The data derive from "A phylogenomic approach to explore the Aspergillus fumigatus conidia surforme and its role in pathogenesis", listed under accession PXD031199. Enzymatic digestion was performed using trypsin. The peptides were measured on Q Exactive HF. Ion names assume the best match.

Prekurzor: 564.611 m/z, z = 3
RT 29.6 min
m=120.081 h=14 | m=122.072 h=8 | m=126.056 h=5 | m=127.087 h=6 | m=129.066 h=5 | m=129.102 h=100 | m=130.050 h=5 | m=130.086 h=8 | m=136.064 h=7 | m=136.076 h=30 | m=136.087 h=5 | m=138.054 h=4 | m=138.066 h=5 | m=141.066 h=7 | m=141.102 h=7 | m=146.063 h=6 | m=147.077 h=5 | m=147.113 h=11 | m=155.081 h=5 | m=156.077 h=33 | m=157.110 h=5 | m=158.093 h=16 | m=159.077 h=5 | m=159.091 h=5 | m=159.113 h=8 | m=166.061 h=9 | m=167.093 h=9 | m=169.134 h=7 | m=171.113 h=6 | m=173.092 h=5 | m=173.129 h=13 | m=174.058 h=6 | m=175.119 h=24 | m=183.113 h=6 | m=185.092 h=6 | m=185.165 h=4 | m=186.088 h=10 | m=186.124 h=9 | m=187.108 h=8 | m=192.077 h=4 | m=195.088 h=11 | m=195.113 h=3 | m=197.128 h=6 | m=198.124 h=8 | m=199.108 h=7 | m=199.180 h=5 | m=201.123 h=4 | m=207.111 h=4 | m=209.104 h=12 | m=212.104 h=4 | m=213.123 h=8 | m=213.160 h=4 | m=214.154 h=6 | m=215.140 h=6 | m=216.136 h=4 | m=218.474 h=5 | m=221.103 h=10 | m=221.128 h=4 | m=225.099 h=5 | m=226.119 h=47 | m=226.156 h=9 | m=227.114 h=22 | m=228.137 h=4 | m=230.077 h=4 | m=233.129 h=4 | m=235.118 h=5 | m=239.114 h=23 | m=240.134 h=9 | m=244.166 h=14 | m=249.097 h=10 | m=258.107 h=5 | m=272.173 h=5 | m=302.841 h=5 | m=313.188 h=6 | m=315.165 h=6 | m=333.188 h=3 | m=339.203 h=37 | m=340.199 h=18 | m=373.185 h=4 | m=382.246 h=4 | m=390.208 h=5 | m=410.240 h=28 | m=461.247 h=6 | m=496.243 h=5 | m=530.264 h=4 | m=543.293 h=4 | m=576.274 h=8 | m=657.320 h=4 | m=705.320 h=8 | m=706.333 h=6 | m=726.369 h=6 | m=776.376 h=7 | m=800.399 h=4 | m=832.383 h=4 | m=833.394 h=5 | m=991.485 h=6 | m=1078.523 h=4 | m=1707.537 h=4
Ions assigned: 157.110 y1-H2O; 158.093 a2; 175.119 y1; 186.088 b2; 333.188 y3; 461.247 y4; 496.243 y9++; 576.274 y5; 705.320 y6; 991.485 y9; 1078.523 y10
Interpretation: NALLDSSTGKEDQASR
How sure: probable
PTMs: none; Calculated mass: 1690.8122 Da; Backbone bonds with an ion: 8 of 15; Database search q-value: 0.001